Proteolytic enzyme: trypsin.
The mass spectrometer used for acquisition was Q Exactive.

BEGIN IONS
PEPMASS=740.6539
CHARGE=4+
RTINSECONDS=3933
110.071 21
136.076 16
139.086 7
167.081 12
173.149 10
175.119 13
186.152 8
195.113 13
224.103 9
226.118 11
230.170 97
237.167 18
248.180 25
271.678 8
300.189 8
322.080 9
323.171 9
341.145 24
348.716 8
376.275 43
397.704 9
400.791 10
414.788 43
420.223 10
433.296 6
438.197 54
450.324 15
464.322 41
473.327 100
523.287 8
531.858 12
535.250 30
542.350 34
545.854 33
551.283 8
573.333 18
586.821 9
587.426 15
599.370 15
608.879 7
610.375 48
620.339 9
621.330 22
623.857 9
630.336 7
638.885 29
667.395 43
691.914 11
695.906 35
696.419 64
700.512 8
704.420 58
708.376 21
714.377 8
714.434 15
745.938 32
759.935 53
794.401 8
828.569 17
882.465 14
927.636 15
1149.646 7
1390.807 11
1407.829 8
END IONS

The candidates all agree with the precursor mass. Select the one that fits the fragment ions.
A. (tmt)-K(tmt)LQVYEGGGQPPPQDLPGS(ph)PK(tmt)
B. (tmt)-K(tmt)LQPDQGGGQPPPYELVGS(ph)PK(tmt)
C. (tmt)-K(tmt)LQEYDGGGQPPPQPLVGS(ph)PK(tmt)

Answer: A

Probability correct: 0.99
Fragment assignments: 136.076: imm(Y), 195.113: int(PP), 226.118: int(QP), 230.170: intact tag, 237.167: y2++, 271.678: y3-H3PO4++, 300.189: y4-H3PO4++, 322.080: int(PGS(ph)), 323.171: int(QPP), 341.145: int(PQD), 348.716: y5-H3PO4++, 376.275: y1, 397.704: y5++, 414.788: b3++, 420.223: int(QPPP), 438.197: int(PPQD), 464.322: b4++, 473.327: y2, 535.250: int(PPPQD), 542.350: y3-H3PO4, 545.854: b5++, 551.283: int(PPQDL), 587.426: b1, 599.370: y4-H3PO4, 610.375: b6++, 623.857: y10-H3PO4++, 638.885: b7++, 667.395: b8++, 695.906: b9++, 696.419: y5-H3PO4, 700.512: b2, 759.935: b10++, 794.401: y5, 828.569: b3, 927.636: b4, 1149.646: y9-H3PO4, 1390.807: b9